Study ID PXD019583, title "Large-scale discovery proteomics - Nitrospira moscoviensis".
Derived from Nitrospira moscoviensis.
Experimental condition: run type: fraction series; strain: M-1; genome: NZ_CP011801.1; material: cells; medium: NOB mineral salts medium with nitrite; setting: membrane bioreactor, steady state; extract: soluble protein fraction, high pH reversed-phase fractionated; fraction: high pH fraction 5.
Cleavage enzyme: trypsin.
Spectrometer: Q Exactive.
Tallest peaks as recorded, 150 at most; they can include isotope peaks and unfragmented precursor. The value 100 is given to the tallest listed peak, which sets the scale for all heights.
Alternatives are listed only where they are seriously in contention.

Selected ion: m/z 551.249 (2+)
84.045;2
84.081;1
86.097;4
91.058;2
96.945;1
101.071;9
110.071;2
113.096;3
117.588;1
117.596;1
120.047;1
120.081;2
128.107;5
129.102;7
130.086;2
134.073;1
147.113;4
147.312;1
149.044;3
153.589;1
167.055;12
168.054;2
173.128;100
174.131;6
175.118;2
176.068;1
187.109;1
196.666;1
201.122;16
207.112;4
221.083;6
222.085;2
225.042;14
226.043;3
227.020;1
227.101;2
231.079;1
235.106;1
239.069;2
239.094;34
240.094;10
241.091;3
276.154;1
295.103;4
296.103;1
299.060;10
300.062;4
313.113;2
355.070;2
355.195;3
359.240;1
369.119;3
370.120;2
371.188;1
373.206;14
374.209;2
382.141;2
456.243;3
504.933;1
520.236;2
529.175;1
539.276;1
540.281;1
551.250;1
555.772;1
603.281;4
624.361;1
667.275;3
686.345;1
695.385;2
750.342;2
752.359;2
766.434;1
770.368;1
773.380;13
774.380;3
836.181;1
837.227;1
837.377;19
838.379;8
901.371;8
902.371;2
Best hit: TVSFM[Oxidation]M[Oxidation]PEK
Confidence: very strong
Formula: C47H76N10O16S2
Matched intensity: 54%
Bonds covered: 6 of 8
Organism: Nitrospira moscoviensis
Neutral mass: 1100.483 Da
Labelled peaks: 84.05 -> E-H2O immonium, 84.08 -> K-NH3 immonium, 120.08 -> F immonium, 129.10 -> y1-H2O, 130.09 -> y1-NH3, 147.11 -> y1, 173.13 -> a2, 174.13 -> a2 iso1, 201.12 -> b2, 207.11 -> internal SF-CO, 227.10 -> internal PE, 235.11 -> internal SF, 276.15 -> y2, 355.20 -> y3-H2O, 373.21 -> y3, 374.21 -> y3 iso1, 382.14 -> internal SFM[Oxidation], 456.24 -> y4-CH4SO, 520.24 -> y4, 529.18 -> internal SFM[Oxidation]M[Oxidation], 551.25 -> p 2+, 603.28 -> y5-CH4SO, 667.28 -> y5, 750.34 -> y6-CH4SO, 837.38 -> y7-CH4SO, 838.38 -> y7-CH4SO iso1, 901.37 -> y7, 902.37 -> y7 iso1